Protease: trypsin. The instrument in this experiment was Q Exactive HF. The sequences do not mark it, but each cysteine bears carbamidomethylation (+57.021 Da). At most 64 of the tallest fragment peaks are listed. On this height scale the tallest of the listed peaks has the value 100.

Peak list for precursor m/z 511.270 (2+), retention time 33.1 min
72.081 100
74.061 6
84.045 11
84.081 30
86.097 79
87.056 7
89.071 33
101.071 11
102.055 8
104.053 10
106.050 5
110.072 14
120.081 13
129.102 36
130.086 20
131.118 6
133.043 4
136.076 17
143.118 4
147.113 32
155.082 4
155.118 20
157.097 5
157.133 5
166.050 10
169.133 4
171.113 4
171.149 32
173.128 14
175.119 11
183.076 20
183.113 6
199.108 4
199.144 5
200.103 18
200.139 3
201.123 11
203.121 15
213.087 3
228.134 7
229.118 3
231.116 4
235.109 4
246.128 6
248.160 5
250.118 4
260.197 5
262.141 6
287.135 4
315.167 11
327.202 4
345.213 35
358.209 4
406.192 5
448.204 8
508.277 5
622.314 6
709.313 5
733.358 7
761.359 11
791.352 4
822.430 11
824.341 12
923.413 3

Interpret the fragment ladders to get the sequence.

At charge 2+, a precursor m/z of 511.270 gives a neutral mass of 1020.525 Da.

y series, C-terminal residue first, counted from water plus a proton (19.018):
y1 147.113: +128.095 = K
y2 248.160: +101.047 = T
y3 345.213: +97.053 = P
y4 508.277: +163.064 = Y
y5 622.314: +114.037 = N
y7 822.430: +200.116 = a gap that fits L/I + S, or T + V (order open)
Difference between MH+ and the last y ion: 199.10 = a gap that fits A + Q (order open)

b ladder (N-terminus first), start = proton (1.007):
b2 200.103: +199.096 = a gap that fits A + Q (order open)
b3 287.135: +87.032 = S

Given the precursor mass, the b ion at 287.135 and the y ion at 622.314 break bonds that are 113.09 apart: L/I

Putting the steps together: (199.096 Da)SLNYPTK. This is not a full sequence. L stands for leucine or isoleucine, which have the same mass.

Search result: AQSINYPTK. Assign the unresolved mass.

AQ weighs 199.096, for the gap of 199.096.
Its calculated mass is 1020.524 Da, and the precursor gives 1020.525.

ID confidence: 0.99
Assignments: 86.097 -> Imm-L/I, 129.102 -> y1-H2O, 345.213 -> y3, 147.113 -> y1, 84.081 -> Imm-K-NH3, 130.086 -> y1-NH3, 183.076 -> b2-NH3, 200.103 -> b2, 136.076 -> Imm-Y, 84.045 -> Imm-Q-NH3, 101.071 -> Imm-Q, 822.430 -> y7, 315.167 -> internal SIN, 87.056 -> Imm-N, 246.128 -> y4-NH3^2, 74.061 -> Imm-T, 622.314 -> y5, 508.277 -> y4, 248.160 -> y2, 287.135 -> b3, 327.202 -> y3-H2O
Likely co-fragmented peptide: VVDFNGEDK/2 at m/z 511.74, with 199.144 -> b2, 262.141 -> y2, 448.204 -> y4, 709.313 -> y6, 824.341 -> y7, 923.413 -> y8